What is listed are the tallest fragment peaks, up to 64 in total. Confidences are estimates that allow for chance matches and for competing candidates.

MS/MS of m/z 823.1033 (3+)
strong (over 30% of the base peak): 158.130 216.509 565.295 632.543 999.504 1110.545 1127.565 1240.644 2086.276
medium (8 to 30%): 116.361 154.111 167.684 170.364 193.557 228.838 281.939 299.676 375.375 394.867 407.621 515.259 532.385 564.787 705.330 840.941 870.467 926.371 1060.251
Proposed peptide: SVYAHFPINVVIQEN[Ammonia-loss]GSLVEIR
Match confidence: 35%
Ions assigned: b9^2+ (515.26), b10^2+ (564.79), b6 (705.33), y8 (870.47), y9 (999.50), y10-17 (1110.55), y10 (1127.57), y11 (1240.64)

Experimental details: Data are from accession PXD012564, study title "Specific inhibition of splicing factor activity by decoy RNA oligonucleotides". The biological source of the sample is Homo sapiens. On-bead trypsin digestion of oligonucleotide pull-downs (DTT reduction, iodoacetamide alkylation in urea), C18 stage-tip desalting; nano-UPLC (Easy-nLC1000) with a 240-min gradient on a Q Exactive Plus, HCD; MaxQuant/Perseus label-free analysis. Recorded for this sample: strain: HEK293; material: nuclear extract; extract: biotinylated RNA oligonucleotide pull-down. Cleavage enzyme: trypsin. Where isotope peaks gave a fragment's charge, it was converted to its singly charged m/z.